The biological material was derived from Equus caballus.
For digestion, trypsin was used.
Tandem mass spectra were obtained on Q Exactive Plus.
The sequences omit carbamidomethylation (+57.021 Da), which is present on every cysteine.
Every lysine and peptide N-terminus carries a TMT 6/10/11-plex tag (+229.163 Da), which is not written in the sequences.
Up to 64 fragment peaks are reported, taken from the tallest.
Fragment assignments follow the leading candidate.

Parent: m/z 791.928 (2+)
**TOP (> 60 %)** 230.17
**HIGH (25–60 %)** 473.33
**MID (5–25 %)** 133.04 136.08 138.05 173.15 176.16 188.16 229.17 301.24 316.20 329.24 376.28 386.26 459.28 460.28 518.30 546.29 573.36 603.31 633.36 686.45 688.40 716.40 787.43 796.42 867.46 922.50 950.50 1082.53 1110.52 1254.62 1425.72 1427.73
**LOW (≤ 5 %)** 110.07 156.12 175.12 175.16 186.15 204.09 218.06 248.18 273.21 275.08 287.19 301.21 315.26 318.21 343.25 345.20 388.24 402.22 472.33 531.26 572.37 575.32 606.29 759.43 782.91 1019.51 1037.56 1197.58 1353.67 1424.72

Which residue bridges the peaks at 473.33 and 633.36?
With a residue mass of 160.03, cysteine (C) with carbamidomethylation matches the gap of 160.03.

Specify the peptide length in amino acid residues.
10 residues in total.

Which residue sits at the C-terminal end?
Lysine, i.e. K.

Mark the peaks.
- 376.28: y1
- 473.33: y2
- 633.36: y3
- 796.42: y4
- 867.46: y5
- 1037.56: y7
- 1254.62: y9
- 329.24: b1
- 386.26: b2
- 546.29: b3
- 603.31: b4
- 716.40: b5
- 787.43: b6
- 950.50: b7
- 1110.52: b8
- 301.24: a1
- 518.30: a3
- 575.32: a4
- 688.40: a5
- 759.43: a6
- 922.50: a7
- 1082.53: a8
- 782.91: precursor-H2O^2+
- 218.06: int GC
- 275.08: int GCG
- 133.04: immonium C(cam)
- 136.08: immonium Y
- 230.17: intact tag

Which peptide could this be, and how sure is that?
VGCGIAYCPK - very high, 99%

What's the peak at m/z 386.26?
Ion b2 is the peak at m/z 386.26: the first 2 residues (VG), charge 1+.

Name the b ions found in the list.
b1, b2, b3, b4, b5, b6, b7 and b8.

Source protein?
Cysteine-rich secretory protein 3 (CRISP3, O19010), residues 150 to 159 (not unique: other genes encoding it, 1).

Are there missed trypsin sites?
Zero missed sites.